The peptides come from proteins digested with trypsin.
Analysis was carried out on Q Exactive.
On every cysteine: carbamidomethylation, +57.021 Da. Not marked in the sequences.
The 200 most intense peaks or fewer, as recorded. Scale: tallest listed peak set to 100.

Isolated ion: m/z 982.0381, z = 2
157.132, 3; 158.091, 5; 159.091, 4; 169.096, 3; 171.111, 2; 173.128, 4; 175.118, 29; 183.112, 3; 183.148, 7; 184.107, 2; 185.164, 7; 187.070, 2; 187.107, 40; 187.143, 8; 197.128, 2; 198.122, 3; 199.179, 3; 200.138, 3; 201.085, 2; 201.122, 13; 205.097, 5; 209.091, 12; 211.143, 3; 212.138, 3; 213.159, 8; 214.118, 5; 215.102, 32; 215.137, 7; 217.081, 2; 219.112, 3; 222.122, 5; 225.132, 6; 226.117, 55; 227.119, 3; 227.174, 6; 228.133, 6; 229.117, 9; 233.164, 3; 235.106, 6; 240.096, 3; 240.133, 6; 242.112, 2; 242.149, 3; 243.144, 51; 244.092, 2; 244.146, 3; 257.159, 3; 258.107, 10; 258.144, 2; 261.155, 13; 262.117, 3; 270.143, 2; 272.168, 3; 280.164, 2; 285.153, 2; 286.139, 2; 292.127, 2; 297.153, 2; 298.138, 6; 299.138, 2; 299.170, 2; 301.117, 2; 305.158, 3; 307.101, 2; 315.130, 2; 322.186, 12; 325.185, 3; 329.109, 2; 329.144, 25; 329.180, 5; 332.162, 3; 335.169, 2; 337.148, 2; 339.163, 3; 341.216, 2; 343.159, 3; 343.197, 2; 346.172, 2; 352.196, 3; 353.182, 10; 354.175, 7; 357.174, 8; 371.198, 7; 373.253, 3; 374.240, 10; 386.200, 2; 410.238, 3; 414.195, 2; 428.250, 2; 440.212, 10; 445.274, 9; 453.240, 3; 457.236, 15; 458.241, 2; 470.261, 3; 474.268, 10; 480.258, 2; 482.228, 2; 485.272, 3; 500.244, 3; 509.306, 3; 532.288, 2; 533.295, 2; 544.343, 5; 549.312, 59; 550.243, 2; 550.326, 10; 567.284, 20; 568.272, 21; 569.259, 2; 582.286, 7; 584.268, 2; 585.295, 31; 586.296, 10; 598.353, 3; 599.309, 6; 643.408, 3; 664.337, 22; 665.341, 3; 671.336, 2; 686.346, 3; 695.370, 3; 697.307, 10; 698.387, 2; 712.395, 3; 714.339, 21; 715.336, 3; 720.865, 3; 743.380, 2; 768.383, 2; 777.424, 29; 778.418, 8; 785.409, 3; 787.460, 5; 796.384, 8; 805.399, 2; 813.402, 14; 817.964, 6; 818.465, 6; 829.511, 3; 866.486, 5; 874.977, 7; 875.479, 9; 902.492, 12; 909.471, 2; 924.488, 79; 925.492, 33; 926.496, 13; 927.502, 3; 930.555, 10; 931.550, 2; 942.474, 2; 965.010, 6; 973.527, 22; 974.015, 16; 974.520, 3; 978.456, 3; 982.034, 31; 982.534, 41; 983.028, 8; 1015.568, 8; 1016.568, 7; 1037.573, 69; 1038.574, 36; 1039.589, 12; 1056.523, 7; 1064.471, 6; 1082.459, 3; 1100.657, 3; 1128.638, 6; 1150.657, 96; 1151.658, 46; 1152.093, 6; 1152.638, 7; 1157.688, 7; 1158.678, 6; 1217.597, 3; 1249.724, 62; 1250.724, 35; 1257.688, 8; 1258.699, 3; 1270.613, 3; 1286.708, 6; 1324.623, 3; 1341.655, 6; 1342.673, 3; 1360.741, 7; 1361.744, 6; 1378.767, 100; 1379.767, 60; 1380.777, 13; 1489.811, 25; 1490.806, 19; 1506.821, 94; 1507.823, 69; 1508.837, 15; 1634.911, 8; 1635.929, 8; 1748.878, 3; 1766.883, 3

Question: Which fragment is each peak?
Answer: 175.118 = y1+; 322.186 = y2+; 549.312 = y4+; 664.337 = y5+; 777.424 = y6+; 924.488 = y7+; 1037.573 = y8+; 1150.657 = y9+; 1249.724 = y10+; 1378.767 = y11+; 1506.821 = y12+; 1634.911 = y13+; 817.964 = y13++; 874.977 = y14++; 215.102 = b2+; 329.144 = b3+; 457.236 = b4+; 585.295 = b5+; 714.339 = b6+; 813.402 = b7+; 158.091 = y1-NH3+; 305.158 = y2-NH3+; 532.288 = y4-NH3+; 440.212 = b4-NH3+; 567.284 = b5-H2O+; 568.272 = b5-NH3+; 697.307 = b6-NH3+; 796.384 = b7-NH3+; 909.471 = b8-NH3+; 187.107 = a2+; 686.346 = a6+; 785.409 = a7+; 973.527 = p-NH3++; 982.034 = p++; 185.164 = int. VL-CO; 199.179 = int. LL-CO; 200.138 = int. NI-CO; 201.122 = int. EV-CO; 213.159 = int. VL; 214.118 = int. VN; 227.174 = int. LL; 228.133 = int. NI; 229.117 = int. EV; 240.096 = int. QE-H2O; 243.144 = int. NK; 257.159 = int. KQ; 258.107 = int. QE; 339.163 = int. QEV-H2O; 343.159 = int. IDN; 357.174 = int. QEV; 374.240 = int. LLF; 386.200 = int. KQE; 470.261 = int. QEVL; 485.272 = int. KQEV; 500.244 = int. NKQE; 244.146 = int. NK isotope; 458.241 = b4+ isotope; 586.296 = b5+ isotope; 665.341 = y5+ isotope; 715.336 = b6+ isotope; 818.465 = y13++ isotope; 875.479 = y14++ isotope; 925.492 = y7+ isotope; 926.496 = y7+ 2nd isotope; 927.502 = y7+ 3rd isotope; 982.534 = p++ isotope; 983.028 = p++ 2nd isotope; 1038.574 = y8+ isotope; 1151.658 = y9+ isotope; 1250.724 = y10+ isotope; 1379.767 = y11+ isotope; 1380.777 = y11+ 2nd isotope; 1507.823 = y12+ isotope; 1508.837 = y12+ 2nd isotope

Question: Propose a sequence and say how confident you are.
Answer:
  DVNKQEVLLFIDNIFR: firm